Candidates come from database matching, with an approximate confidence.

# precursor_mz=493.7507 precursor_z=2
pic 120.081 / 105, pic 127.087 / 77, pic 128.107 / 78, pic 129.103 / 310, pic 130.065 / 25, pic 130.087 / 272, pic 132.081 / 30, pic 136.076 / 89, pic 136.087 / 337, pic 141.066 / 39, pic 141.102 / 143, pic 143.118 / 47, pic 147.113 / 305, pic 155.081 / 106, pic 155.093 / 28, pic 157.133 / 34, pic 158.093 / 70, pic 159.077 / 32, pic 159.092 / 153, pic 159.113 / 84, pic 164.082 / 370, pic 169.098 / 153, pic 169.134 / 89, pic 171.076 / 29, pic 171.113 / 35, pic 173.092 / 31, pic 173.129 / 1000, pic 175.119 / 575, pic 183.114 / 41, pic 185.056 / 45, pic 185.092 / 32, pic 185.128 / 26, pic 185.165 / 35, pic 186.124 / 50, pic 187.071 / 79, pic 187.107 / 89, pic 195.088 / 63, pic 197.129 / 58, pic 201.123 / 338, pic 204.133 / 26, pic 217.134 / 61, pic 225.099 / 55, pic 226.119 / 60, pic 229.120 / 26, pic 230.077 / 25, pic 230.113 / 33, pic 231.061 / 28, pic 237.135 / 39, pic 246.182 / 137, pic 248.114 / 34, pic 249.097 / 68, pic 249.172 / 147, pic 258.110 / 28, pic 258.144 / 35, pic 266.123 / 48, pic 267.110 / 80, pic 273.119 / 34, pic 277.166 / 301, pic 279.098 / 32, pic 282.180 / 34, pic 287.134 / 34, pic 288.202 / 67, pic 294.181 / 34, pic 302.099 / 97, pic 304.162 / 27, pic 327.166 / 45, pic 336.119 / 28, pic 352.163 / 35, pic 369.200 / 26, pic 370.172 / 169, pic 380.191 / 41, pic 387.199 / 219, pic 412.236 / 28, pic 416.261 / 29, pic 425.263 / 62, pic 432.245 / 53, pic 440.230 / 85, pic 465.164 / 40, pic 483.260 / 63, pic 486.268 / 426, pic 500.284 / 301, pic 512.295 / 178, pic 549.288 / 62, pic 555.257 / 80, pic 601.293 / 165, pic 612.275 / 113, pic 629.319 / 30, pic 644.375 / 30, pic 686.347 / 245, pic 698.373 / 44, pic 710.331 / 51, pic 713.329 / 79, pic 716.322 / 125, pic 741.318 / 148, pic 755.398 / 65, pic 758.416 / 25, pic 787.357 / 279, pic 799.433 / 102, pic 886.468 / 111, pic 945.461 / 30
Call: [Delta:H(2)C(2)]-HLYDGEVK, probability 0.90
Calculated monoisotopic mass: 985.4869 Da
Explained intensity: 29%
Cleavages seen: 7 of 7
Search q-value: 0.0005
Species: Proteus mirabilis
Neutral mass: 985.487 Da
Stretches of unproven order: none
Fragment annotation: 129.103 = y1-H2O+, 130.087 = y1-NH3+, 136.076 = imm Y, 136.087 = a1+, 147.113 = y1+, 164.082 = b1+, 246.182 = y2+, 249.172 = a2+, 277.166 = b2+, 302.099 = internal-DGE, 336.119 = internal-YDG, 412.236 = a3+, 432.245 = y4+, 440.230 = b3+, 465.164 = internal-YDGE, 555.257 = b4+, 612.275 = b5+, 710.331 = y6+, 713.329 = a6+, 741.318 = b6+

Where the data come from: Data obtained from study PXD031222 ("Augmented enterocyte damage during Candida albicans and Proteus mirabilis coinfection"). The study's record names Candida albicans and Proteus mirabilis HI4320. Experimental condition: strain: HI4320; medium: KBM cell culture medium; treatment: none (unconditioned medium); time: 5 h. Protein digestion was performed with trypsin. The spectra were recorded on Q Exactive HF.